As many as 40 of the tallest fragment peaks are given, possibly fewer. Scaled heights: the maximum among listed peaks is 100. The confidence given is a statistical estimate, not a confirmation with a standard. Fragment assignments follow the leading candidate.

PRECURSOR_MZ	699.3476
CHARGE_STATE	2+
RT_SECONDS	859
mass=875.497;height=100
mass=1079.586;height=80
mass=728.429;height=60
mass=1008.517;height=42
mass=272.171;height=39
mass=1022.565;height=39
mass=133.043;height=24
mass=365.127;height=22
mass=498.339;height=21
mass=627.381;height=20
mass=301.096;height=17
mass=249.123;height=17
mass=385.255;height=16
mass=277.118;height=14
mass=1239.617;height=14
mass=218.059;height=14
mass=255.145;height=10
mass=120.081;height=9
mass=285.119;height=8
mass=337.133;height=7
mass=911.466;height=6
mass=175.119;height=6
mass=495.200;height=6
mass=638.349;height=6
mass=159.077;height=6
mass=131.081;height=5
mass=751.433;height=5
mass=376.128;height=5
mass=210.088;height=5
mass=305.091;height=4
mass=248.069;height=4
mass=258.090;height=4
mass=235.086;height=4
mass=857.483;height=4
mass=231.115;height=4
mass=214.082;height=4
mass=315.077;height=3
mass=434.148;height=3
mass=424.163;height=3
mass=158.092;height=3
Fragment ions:
y1	175.119
y2	272.171
y3	385.255
y4	498.339
y5	627.381
y6	728.429
y7	875.497
y8	1022.565
y9	1079.586
y10	1239.617
b2	159.077
b4	376.128
y1-NH3	158.092
y2-NH3	255.145
y7-H2O	857.483
b3-H2O	301.096
a2	131.081
internal C[Carbamidomethyl]G	218.059
internal SC[Carbamidomethyl]	248.069
internal FT	249.123
internal SC[Carbamidomethyl]G	305.091
internal C[Carbamidomethyl]GF	365.127
F immonium	120.081
C(cam) immonium	133.043
Best candidate: ASC[Carbamidomethyl]GFFTELLPR
Probability: 0.99
Calculated mass: 1396.6809 Da; Error: -0.2 ppm; Matched intensity: 81%; Bond coverage: 10 of 11; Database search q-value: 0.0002; Order taken from the database: A1-S2

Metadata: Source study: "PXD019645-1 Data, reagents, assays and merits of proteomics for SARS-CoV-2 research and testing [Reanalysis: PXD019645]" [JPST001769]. The digest was prepared with trypsin. For these measurements the instrument was Orbitrap Fusion Lumos.